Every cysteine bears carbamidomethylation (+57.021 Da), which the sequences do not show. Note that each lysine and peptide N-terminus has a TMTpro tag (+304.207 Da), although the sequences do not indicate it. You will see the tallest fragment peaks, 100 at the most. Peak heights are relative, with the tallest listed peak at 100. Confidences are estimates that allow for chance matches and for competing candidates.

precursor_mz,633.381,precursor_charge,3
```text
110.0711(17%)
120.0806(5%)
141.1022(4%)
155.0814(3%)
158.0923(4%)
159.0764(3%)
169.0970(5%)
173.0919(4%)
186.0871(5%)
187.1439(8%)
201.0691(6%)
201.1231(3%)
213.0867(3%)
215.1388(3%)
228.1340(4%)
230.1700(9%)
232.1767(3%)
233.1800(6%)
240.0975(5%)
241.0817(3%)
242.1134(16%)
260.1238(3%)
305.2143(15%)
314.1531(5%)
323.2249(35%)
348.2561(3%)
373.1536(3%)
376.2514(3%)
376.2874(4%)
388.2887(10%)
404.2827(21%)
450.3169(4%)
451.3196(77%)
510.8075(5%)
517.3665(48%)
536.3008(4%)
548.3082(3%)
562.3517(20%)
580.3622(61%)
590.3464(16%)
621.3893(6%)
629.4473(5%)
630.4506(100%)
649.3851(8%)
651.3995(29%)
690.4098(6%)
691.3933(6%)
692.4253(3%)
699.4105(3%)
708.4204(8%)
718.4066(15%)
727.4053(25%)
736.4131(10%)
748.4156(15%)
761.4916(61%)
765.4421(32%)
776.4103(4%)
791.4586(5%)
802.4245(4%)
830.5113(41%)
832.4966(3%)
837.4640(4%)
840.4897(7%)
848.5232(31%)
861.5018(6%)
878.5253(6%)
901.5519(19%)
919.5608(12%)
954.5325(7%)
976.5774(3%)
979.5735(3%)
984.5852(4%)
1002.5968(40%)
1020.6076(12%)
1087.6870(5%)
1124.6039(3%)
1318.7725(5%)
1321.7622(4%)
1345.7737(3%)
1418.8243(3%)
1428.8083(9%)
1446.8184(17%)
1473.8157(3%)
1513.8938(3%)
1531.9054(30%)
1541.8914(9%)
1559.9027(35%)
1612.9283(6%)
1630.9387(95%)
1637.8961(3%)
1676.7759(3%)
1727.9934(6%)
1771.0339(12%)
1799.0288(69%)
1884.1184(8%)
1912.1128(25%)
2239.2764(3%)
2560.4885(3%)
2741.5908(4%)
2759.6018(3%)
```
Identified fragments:
| m/z | ion |
|---|---|
| 451.3196 | y1+ +K |
| 580.3622 | y2+ +E |
| 651.3995 | y3+ +A |
| 765.4421 | y4+ +N |
| 878.5253 | y5+ +L |
| 979.5735 | y6+ +T |
| 691.3933 | y10++ |
| 404.2827 | b1+ +V |
| 517.3665 | b2+ +I |
| 630.4506 | b3+ +L |
| 761.4916 | b4+ +M |
| 848.5232 | b5+ +S |
| 919.5608 | b6+ +A |
| 1020.6076 | b7+ +T |
| 1318.7725 | b10+ +LNA |
| 562.3517 | y2-H2O+ |
| 748.4156 | y4-NH3+ |
| 861.5018 | y5-NH3+ |
| 830.5113 | b5-H2O+ |
| 901.5519 | b6-H2O+ |
| 1002.5968 | b7-H2O+ |
| 376.2874 | a1+ |
| 155.0814 | AT-H2O internal |
| 158.0923 | NA-CO internal |
| 159.0764 | SA internal |
| 173.0919 | AT internal |
| 186.0871 | NA internal |
| 187.1439 | TL-CO internal |
| 215.1388 | TL internal |
| 228.1340 | LN internal |
| 242.1134 | SAT-H2O internal |
| 260.1238 | SAT internal |
| 305.2143 | intact tag |
Likeliest peptide: VILMSATLNAEK
Certainty: 0.99
Modifications: only the fixed ones
Matched intensity: 52%
Neutral mass: 1897.121 Da
Order taken from the database: none

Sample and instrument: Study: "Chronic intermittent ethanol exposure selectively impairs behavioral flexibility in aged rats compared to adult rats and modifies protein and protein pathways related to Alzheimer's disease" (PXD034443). Origin (species): Rattus norvegicus. Experimental condition: material: hippocampus; time: aged (70 weeks old at start); tmt mix: ethanol gavage and water gavage rats; fraction: 20. The peptides result from digestion with trypsin. Spectra were acquired on Q Exactive HF.